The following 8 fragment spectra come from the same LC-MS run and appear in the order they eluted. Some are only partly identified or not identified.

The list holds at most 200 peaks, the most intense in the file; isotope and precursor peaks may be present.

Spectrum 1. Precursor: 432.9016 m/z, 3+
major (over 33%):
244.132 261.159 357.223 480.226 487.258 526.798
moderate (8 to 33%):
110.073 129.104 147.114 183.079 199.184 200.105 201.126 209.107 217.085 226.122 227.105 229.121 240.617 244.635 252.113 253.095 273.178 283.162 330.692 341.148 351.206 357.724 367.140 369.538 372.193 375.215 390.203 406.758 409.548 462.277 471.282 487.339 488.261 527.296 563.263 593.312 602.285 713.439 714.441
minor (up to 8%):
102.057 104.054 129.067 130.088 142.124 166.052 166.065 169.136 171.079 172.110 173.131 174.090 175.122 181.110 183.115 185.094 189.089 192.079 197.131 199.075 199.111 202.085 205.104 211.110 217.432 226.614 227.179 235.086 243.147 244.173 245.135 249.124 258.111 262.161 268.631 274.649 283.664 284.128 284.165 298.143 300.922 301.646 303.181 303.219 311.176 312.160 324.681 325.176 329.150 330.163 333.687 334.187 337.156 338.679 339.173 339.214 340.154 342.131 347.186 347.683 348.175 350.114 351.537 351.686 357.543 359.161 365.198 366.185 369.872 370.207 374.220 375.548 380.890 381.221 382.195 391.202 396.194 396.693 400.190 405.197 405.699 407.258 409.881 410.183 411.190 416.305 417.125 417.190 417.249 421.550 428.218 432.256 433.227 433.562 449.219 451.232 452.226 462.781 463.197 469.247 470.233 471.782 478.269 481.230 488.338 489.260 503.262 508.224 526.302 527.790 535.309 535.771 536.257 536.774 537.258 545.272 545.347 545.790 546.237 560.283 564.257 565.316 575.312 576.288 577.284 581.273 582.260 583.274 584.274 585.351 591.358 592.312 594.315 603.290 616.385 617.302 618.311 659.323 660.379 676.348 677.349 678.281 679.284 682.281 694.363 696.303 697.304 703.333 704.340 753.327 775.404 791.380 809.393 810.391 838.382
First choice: KVYSLSGGEAQR selected as M+2
Match confidence: 35%
Close rivals: PSNPSKPTPENK selected as M+1 (confidence 10%)
The evidence is split between these peptides.
Marked peaks under the best match:
ion	m/z
y1	175.122
y2	303.181
y3	374.220
y4	503.262
y5	560.283
y6	617.302
y7	704.340
b4	478.269
b5	591.358
b6-H2O	660.379
b6-H2O++	330.692
b8-NH3	775.404
E immonium	102.057
y6 isotope	618.311

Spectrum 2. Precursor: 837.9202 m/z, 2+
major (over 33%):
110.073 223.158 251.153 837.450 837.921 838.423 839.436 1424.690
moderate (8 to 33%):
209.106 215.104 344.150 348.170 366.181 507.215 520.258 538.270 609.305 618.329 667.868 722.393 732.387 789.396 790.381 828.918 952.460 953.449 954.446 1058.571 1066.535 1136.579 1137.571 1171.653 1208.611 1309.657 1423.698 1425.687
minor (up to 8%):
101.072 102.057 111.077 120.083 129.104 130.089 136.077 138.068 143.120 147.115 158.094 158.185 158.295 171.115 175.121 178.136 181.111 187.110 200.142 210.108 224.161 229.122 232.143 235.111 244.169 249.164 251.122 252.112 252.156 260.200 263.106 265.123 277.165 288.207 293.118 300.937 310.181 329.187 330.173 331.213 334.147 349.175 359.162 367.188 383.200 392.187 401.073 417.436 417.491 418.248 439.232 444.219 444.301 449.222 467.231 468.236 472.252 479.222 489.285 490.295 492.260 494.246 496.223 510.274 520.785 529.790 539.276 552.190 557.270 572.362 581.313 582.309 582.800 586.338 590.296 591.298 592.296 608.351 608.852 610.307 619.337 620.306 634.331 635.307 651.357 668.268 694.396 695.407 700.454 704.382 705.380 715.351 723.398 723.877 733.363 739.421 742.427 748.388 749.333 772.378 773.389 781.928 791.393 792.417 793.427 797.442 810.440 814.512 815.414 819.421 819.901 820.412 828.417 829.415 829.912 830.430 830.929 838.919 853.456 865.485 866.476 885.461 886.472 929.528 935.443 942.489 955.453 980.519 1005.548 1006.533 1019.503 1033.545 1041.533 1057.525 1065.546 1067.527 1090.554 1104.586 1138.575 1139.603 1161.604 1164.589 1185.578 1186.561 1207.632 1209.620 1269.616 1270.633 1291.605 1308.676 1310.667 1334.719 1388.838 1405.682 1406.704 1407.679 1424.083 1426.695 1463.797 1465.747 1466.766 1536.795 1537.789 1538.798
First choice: HIDTAAIYGN[+0.9840]EASVGR
Match confidence: 99%
Close rivals: n/a
Chemical formula: C71H111N21O26; Precursor mass error: +14.9 ppm; Backbone bonds with an ion: 14 of 15
Marked peaks:
ion	m/z
y1	175.121
y2	232.143
y3	331.213
y4	418.248
y5	489.285
y6	618.329
y7	733.363
y8	790.381
y9	953.449
y10	1066.535
y11	1137.571
y12	1208.611
y13	1309.657
y14	1424.690
b2	251.153
b3	366.181
b4	467.231
b5	538.270
b6	609.305
b7	722.393
b8	885.461
b9	942.489
b11	1186.561
y1-NH3	158.094
y5-NH3	472.252
y7-H2O	715.351
y9-H2O	935.443
b3-H2O	348.170
b4-H2O	449.222
b5-H2O	520.258
b6-H2O	591.298
b7-H2O	704.382
a2	223.158
a5	510.274
a6	581.313
a7	694.396
precursor-H2O++	828.918
precursor++	837.921
internal SV	187.110
internal ID	229.122
internal IDT	330.173
internal DTAA	359.162
E immonium	102.057
H immonium	110.073
Y immonium	136.077
H immonium isotope	111.077
a2 isotope	224.161
b2 isotope	252.156
b3-H2O isotope	349.175
b3 isotope	367.188
b4 isotope	468.236
b5 isotope	539.276
b6-H2O isotope	592.296
b6 isotope	610.307
y6 isotope	619.337
b7-H2O isotope	705.380
b7 isotope	723.398
precursor-H2O++ isotope	829.415
precursor-H2O++ 2nd isotope	829.912
precursor++ isotope	838.423
precursor++ 2nd isotope	838.919
b8 isotope	886.472
y9 isotope	954.446
y9 2nd isotope	955.453
y11 isotope	1138.575
y12 isotope	1209.620
y13 isotope	1310.667
y14 isotope	1425.687
y14 2nd isotope	1426.695

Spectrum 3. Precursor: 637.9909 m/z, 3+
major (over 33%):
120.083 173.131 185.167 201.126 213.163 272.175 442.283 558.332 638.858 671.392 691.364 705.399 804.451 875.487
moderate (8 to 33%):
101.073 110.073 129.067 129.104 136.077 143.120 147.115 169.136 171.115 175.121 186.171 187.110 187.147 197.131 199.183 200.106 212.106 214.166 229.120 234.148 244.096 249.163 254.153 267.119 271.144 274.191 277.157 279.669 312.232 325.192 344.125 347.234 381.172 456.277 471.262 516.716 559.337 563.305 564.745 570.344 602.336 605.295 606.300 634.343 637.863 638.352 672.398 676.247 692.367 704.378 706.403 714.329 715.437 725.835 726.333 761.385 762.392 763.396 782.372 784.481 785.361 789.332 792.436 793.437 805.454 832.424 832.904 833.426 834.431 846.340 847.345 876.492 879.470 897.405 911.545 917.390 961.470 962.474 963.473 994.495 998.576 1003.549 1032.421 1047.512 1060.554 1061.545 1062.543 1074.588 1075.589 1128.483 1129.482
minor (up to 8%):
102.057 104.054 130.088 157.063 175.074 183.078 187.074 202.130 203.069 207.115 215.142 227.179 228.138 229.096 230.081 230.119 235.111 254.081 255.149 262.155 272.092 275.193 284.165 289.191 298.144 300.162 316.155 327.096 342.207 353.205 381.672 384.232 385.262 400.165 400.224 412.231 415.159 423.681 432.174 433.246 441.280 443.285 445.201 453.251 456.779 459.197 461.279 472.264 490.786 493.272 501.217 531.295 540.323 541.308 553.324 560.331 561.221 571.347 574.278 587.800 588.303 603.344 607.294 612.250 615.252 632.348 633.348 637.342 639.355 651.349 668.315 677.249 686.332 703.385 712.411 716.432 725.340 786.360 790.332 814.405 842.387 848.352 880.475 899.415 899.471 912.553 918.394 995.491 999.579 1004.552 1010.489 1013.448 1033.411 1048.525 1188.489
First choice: N[+0.9840]FHTGGVAGGNDITQGLPR
Match confidence: 85%
Close rivals: n/a
Chemical formula: C81H126N26O28; Precursor mass error: +14.3 ppm; Backbone bonds with an ion: 14 of 18
Marked peaks:
ion	m/z
y1	175.121
y2	272.175
y3	385.262
y4	442.283
y5	570.344
y6	671.392
y7	784.481
b3	400.165
b4	501.217
b7	714.329
b8	785.361
b9	842.387
b10	899.415
b11	1013.448
b12	1128.483
b12++	564.745
y2-NH3	255.149
y7-NH3++	384.232
a2	235.111
a7	686.332
Q immonium	101.073
H immonium	110.073
F immonium	120.083
y4 isotope	443.285
y5 isotope	571.347
y6 isotope	672.398
b8 isotope	786.360
b12 isotope	1129.482

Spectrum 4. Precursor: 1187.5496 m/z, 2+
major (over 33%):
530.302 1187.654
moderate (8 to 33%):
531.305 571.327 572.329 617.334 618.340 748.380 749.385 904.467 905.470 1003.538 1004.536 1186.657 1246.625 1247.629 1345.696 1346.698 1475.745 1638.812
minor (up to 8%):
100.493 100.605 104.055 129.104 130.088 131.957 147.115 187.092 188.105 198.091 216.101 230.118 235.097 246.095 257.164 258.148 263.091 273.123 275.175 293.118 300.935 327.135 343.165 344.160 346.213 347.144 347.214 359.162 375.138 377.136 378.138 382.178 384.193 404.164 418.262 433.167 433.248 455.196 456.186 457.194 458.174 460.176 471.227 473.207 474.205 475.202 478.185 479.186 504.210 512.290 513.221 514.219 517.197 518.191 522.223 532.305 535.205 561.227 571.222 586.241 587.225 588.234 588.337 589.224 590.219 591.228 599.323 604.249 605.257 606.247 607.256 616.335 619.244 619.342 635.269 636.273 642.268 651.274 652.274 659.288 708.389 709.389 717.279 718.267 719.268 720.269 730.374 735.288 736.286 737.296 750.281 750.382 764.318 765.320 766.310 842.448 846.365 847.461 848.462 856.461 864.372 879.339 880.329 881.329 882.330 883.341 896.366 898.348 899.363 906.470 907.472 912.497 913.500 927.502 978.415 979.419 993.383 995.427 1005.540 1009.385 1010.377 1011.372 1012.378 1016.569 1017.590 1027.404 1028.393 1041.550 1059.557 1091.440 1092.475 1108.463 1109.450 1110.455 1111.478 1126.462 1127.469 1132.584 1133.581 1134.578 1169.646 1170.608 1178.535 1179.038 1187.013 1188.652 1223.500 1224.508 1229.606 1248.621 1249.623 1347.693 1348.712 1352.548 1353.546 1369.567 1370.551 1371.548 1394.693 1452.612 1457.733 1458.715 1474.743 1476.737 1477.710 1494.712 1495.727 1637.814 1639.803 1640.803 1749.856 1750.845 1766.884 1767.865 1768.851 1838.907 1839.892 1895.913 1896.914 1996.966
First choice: MMNTGAEYEVNEVGVMSPSAQK selected as M+2
Match confidence: 99%
Close rivals: n/a
Chemical formula: C98H158N26O36S3; Backbone bonds with an ion: 19 of 21
Marked peaks:
ion	m/z
y1	147.115
y2	275.175
y3	346.213
y4	433.248
y5	530.302
y6	617.334
y7	748.380
y9	904.467
y10	1003.538
y11	1132.584
y12	1246.625
y13	1345.696
y14	1474.743
y15	1637.814
b2	263.091
b3	377.136
b4	478.185
b5	535.205
b6	606.247
b7	735.288
b8	898.348
b9	1027.404
b10	1126.462
b12	1369.567
y1-H2O	129.104
y1-NH3	130.088
y2-H2O	257.164
y2-NH3	258.148
y5-H2O	512.290
y6-H2O	599.323
y7-H2O	730.374
y12-NH3	1229.606
y14-NH3	1457.733
b4-H2O	460.176
b5-H2O	517.197
b6-H2O	588.234
b6-NH3	589.224
b7-H2O	717.279
b7-NH3	718.267
b8-NH3	881.329
b9-H2O	1009.385
b9-NH3	1010.377
b10-H2O	1108.463
b10-NH3	1109.450
b11-NH3	1223.500
b12-NH3	1352.548
a2	235.097
internal NT-CO	188.105
internal NT-H2O	198.091
internal NT	216.101
internal TGA	230.118
internal MN	246.095
internal NTG	273.123
internal EY	293.118
internal EVN	343.165
internal NTGA	344.160
internal MNT	347.144
internal TGAE	359.162
internal PSAQ	384.193
internal MNTG	404.164
M immonium	104.055
y3 isotope	347.214
b3 isotope	378.138
b4 isotope	479.186
y5 isotope	531.305
y5 2nd isotope	532.305
b6 isotope	607.256
y6 isotope	618.340
y6 2nd isotope	619.342
b7-NH3 isotope	719.268
b7-NH3 2nd isotope	720.269
b7 isotope	736.286
b7 2nd isotope	737.296
y7 isotope	749.385
y7 2nd isotope	750.382
b8-NH3 isotope	882.330
b8-NH3 2nd isotope	883.341
y9 isotope	905.470
y9 2nd isotope	906.470
y9 3rd isotope	907.472
y10 isotope	1004.536
y10 2nd isotope	1005.540
b9-NH3 isotope	1011.372
b9-NH3 2nd isotope	1012.378
b10-NH3 isotope	1110.455
b10 isotope	1127.469
y11 isotope	1133.581
y11 2nd isotope	1134.578
b11-NH3 isotope	1224.508
y12 isotope	1247.629
y13 isotope	1346.698
y13 2nd isotope	1347.693
b12-NH3 isotope	1353.546
y14 isotope	1475.745
y14 2nd isotope	1476.737
y15 isotope	1638.812
y15 2nd isotope	1639.803
y15 3rd isotope	1640.803

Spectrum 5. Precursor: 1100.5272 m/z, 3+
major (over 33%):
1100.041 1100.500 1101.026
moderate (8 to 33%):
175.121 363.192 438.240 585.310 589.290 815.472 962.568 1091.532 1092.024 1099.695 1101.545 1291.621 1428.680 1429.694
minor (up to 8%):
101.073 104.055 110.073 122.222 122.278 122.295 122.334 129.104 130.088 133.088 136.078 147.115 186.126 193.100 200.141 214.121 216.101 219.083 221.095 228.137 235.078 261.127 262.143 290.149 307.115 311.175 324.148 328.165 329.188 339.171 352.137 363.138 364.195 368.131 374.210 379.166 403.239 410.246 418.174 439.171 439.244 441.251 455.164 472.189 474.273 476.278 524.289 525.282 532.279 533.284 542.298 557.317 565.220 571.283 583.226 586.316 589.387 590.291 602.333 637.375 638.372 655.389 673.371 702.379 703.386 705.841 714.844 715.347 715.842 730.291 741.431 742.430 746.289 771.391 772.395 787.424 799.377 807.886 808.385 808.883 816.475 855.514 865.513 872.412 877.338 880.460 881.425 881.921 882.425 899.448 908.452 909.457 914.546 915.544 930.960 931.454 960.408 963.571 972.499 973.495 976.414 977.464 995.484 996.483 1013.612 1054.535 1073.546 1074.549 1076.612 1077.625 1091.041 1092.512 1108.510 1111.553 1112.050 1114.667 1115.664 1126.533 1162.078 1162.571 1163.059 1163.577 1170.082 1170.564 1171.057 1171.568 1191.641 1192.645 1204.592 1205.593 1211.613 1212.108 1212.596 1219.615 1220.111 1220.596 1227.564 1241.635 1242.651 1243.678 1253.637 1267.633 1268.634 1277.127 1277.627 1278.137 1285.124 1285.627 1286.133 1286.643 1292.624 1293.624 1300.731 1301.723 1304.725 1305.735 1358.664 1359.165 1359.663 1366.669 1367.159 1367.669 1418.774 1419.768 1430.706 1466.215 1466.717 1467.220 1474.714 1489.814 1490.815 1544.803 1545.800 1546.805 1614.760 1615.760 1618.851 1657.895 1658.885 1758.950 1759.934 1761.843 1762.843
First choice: GYM[+15.9949]SQYMVTDNDKMEANLDNPYILITDK selected as M+1
Match confidence: 90%
Close rivals: n/a
Chemical formula: C142H220N34O50S3; Backbone bonds with an ion: 20 of 27
Marked peaks:
ion	m/z
y1	147.115
y2	262.143
y3	363.192
y4	476.278
y7	865.513
y8	962.568
y9	1076.612
y10	1191.641
y11	1304.725
y12	1418.774
y13	1489.814
y14	1618.851
y19++	1111.553
y20++	1162.078
y21++	1211.613
y22++	1277.127
y23++	1358.664
y25++	1466.215
b2	221.095
b3	368.131
b4	455.164
b5	583.226
b6	746.289
b7	877.338
y1-H2O	129.104
y1-NH3	130.088
b5-H2O	565.220
a2	193.100
internal M[+15.9949]SQ	363.138
internal PYI	374.210
internal SQY	379.166
Q immonium	101.073
M immonium	104.055
Y immonium	136.078
y3 isotope	364.195
y8 isotope	963.571
y9 isotope	1077.625
y19++ isotope	1112.050
y20++ isotope	1162.571
y10 isotope	1192.645
y21++ isotope	1212.108
y22++ isotope	1277.627
y22++ 2nd isotope	1278.137
y11 isotope	1305.735
y23++ isotope	1359.165
y23++ 2nd isotope	1359.663
y12 isotope	1419.768
y25++ isotope	1466.717
y25++ 2nd isotope	1467.220
y13 isotope	1490.815

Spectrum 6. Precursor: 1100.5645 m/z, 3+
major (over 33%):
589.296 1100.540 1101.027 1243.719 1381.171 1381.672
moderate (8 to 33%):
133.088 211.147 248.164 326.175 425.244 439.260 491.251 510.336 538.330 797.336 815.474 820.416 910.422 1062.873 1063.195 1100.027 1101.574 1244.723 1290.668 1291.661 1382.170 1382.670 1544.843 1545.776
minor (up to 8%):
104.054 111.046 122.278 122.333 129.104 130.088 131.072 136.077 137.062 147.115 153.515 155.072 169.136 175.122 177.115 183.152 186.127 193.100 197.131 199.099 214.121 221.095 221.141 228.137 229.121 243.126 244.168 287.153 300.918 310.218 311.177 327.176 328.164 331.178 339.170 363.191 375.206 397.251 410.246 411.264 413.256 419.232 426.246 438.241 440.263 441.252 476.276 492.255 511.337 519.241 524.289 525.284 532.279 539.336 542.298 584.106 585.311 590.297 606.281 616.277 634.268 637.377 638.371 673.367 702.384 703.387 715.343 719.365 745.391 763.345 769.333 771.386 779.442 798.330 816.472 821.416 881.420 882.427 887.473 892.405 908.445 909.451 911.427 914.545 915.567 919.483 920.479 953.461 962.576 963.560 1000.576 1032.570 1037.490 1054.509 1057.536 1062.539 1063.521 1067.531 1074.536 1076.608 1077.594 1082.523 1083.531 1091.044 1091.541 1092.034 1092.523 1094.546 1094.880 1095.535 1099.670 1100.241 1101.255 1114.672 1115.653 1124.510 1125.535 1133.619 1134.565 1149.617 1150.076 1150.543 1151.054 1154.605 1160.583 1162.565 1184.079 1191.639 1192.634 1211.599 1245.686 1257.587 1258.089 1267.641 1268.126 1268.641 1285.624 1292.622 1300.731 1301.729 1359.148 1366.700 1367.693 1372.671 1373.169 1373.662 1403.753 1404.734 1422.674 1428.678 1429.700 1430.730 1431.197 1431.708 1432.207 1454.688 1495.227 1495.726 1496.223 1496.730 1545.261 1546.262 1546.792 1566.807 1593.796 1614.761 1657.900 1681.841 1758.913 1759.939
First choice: IPVEVPESEWAGREDITEQTLVTIDGADTK selected as M+1
Match confidence: 85%
Close rivals: n/a
Chemical formula: C143H228N36O53; Backbone bonds with an ion: 16 of 29; Species: Leuconostoc gasicomitatum
Marked peaks:
ion	m/z
y1	147.115
y2	248.164
y3	363.191
y5	491.251
y6	606.281
y7	719.365
y8	820.416
y9	919.483
y10	1032.570
y11	1133.619
y23++	1268.126
y25++	1381.171
y27++	1495.227
y29+++	1062.539
b2	211.147
b3	310.218
b4	439.260
b5	538.330
b23++	1290.668
y1-H2O	129.104
y1-NH3	130.088
y25-NH3++	1372.671
b19-H2O++	1074.536
a2	183.152
a4	411.264
a5	510.336
precursor-NH3+++	1094.546
internal PVE	326.175
internal PVEV	425.244
internal PVE isotope	327.176
internal PVEV isotope	426.246
b4 isotope	440.263
y5 isotope	492.255
a5 isotope	511.337
b5 isotope	539.336
y8 isotope	821.416
y9 isotope	920.479
y29+++ isotope	1062.873
precursor-NH3+++ isotope	1094.880
y25-NH3++ isotope	1373.169
y25-NH3++ 2nd isotope	1373.662
y25++ isotope	1381.672
y25++ 2nd isotope	1382.170
y25++ 3rd isotope	1382.670
y27++ isotope	1495.726
y27++ 2nd isotope	1496.223
y27++ 3rd isotope	1496.730

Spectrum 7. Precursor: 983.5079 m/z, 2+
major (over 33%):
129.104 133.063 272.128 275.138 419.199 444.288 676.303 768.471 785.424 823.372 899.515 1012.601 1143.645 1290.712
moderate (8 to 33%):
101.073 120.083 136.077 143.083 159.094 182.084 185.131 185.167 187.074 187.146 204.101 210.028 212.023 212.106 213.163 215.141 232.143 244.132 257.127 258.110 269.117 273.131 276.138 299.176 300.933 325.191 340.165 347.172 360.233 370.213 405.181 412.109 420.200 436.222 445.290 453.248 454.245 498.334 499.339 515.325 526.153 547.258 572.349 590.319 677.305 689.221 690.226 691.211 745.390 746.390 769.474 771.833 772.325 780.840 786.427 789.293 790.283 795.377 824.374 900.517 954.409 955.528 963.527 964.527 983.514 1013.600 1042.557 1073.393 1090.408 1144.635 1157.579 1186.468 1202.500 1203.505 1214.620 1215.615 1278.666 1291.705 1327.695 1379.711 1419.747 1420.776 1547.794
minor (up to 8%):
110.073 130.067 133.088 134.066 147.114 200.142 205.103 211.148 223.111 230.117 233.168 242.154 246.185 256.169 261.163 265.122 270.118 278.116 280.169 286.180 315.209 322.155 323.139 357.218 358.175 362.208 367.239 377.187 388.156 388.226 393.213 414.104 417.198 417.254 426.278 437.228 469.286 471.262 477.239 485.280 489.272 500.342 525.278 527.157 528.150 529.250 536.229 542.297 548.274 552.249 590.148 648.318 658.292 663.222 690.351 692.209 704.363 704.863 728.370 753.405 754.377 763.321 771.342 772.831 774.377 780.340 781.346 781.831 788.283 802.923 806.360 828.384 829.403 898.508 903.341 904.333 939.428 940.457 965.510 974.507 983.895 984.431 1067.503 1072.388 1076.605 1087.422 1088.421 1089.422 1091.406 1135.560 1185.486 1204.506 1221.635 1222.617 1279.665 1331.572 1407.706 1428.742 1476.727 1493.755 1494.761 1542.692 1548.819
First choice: [+57.0215]-VDFQEFMIMPVGAPTVK
Match confidence: 70%
Close rivals: n/a
Marked peaks:
ion	m/z
y1	147.114
y2	246.185
y4	444.288
y5	515.325
y6	572.349
y8	768.471
y9	899.515
y10	1012.601
y11	1143.645
y12	1290.712
y13	1419.747
b2	272.128
b3	419.199
b4	547.258
b5	676.303
b6	823.372
b7	954.409
b8	1067.503
y4-H2O	426.278
b4-H2O	529.250
b5-H2O	658.292
a1	129.104
a2	244.132
a6	795.377
precursor-H2O++	974.507
precursor++	983.514
internal QE-CO	230.117
internal QE	258.110
internal FQ	276.138
internal PVGA	325.191
internal FQE	405.181
internal FQEF	552.249
Q immonium	101.073
F immonium	120.083
b2 isotope	273.131
b3 isotope	420.200
y4 isotope	445.290
b5 isotope	677.305
y8 isotope	769.474
b6 isotope	824.374
y9 isotope	900.517
y10 isotope	1013.600
y12 isotope	1291.705

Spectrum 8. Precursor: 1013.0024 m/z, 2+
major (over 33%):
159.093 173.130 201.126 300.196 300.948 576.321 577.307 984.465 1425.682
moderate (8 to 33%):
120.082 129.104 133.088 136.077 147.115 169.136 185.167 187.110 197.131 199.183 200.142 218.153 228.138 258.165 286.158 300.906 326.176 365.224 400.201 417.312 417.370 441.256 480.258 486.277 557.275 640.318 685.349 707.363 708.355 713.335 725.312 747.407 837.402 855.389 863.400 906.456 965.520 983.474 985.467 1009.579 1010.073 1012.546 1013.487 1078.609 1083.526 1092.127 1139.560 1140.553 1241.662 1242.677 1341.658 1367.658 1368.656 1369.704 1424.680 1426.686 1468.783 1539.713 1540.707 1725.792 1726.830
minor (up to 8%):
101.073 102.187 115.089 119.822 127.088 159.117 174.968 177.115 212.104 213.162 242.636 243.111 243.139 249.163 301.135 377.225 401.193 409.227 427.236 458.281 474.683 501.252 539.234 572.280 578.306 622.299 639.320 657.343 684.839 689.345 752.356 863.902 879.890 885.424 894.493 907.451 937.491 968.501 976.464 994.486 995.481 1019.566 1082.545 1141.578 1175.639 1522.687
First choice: TVVWNGPMGVFEMPN[+0.9840]FAK
Match confidence: 75%
Close rivals: n/a
Marked peaks:
ion	m/z
y1	147.115
y2	218.153
y3	365.224
y4	480.258
y5	577.307
y6	708.355
y7	837.402
y8	984.465
y9	1083.526
y10	1140.553
y12	1368.656
y12++	684.839
y13	1425.682
y13++	713.335
y14	1539.713
y15	1725.792
y15++	863.400
b2	201.126
b3	300.196
b4	486.277
b6	657.343
b8	885.424
y1-H2O	129.104
y2-H2O	200.142
y14-NH3	1522.687
b6-H2O	639.320
b6-NH3	640.318
a2	173.130
a4	458.281
internal VW-CO	258.165
internal VW	286.158
internal WN	301.135
internal VWN	400.201
F immonium	120.082
W immonium	159.093
y5 isotope	578.306
y15++ isotope	863.902
y8 isotope	985.467
y13 isotope	1426.686
y14 isotope	1540.707

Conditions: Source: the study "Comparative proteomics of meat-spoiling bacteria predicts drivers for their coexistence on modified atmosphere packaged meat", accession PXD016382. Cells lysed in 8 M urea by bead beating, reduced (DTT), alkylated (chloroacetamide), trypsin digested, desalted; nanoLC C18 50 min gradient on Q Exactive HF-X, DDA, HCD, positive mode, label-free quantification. The sample: material: bacterial cells; medium: meat simulation medium; time: exponential growth phase. Proteolysis was carried out with trypsin. MS2 spectra: HCD, acquired on Q Exactive HF-X.